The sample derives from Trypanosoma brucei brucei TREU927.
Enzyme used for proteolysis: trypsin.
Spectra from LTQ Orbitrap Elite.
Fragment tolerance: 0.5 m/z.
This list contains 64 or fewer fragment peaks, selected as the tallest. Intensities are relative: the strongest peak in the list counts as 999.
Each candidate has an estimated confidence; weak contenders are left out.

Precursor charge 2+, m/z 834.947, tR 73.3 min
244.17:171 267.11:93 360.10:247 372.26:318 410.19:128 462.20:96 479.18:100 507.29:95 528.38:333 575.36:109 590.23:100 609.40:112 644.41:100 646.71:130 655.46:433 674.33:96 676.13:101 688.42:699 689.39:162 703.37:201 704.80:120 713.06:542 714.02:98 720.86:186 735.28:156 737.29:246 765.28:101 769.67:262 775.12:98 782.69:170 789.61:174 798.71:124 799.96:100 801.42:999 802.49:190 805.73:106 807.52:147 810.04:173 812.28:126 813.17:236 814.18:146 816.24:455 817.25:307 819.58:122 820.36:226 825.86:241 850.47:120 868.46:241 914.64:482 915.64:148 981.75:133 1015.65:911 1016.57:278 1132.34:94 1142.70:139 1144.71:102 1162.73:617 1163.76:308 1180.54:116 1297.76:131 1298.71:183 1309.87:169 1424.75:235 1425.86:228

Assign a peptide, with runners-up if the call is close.
MLDFFTLLC(+57.02)GVKPK (prob. 0.99)

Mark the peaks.
244.17 -> y2, 360.10 -> b3, 372.26 -> y3, 479.18 -> a4, 507.29 -> b4, 528.38 -> y5, 655.46 -> y11++, 688.42 -> y6, 689.39 -> y6 M+1, 713.06 -> y12++, 737.29 -> b6-H2O, 769.67 -> y13++, 801.42 -> y7, 802.49 -> y7 M+1, 825.86 -> parent-H2O++, 850.47 -> b7-H2O, 868.46 -> b7, 914.64 -> y8, 915.64 -> y8 M+1, 1015.65 -> y9, 1016.57 -> y9 M+1, 1144.71 -> y10-H2O, 1162.73 -> y10, 1163.76 -> y10 M+1, 1180.54 -> b10-H2O, 1297.76 -> b11, 1309.87 -> y11, 1424.75 -> y12, 1425.86 -> y12 M+1

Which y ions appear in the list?
y2, y3, y5, y6, y7, y8, y9, y10, y11, y12 and y13.

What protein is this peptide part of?
RNA helicase (Tb04.2H8.840, Q583X9), residues 367 to 380.